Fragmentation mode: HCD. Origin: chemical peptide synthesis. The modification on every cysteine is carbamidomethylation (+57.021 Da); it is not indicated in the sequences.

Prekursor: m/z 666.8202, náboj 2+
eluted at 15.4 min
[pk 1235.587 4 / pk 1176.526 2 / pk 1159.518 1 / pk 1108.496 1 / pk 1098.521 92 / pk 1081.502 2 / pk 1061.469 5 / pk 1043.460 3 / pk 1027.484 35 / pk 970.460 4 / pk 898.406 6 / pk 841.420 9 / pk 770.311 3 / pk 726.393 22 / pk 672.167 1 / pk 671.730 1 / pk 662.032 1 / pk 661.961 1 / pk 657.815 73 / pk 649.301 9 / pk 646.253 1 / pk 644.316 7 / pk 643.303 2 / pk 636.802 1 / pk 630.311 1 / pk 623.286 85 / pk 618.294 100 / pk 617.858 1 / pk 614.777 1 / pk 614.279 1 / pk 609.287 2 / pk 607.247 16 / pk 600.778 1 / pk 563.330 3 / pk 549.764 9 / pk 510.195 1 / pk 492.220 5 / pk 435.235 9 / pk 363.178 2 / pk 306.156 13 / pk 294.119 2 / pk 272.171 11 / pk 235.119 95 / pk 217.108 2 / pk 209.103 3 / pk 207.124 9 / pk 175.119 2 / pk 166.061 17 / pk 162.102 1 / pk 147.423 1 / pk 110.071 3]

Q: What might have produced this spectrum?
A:
* PHAGEDYKYPR - very high, 99%

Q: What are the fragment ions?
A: 618.29 -> y10^2+, 235.12 -> b2, 1098.52 -> y9, 657.82 -> prec-H2O^2+, 1027.48 -> y8, 726.39 -> y5, 607.25 -> b6, 306.16 -> b3, 272.17 -> y2, 841.42 -> y6, 435.24 -> y3, 549.76 -> y9^2+, 207.12 -> a2, 898.41 -> b8, 492.22 -> b5, 1061.47 -> b9, 970.46 -> y7, 1235.59 -> y10, 209.10 -> internal HA, 563.33 -> y4, 770.31 -> b7, 1043.46 -> b9-H2O, 110.07 -> immonium H, 609.29 -> y10-H2O^2+, 363.18 -> b4, 175.12 -> y1, 1081.50 -> y9-NH3, 217.11 -> b2-H2O

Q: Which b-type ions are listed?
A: b2, b3, b4, b5, b6, b7, b8 and b9.

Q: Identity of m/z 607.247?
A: The identity of the m/z 607.247 peak is b6: the first 6 residues (PHAGED), charge 1+.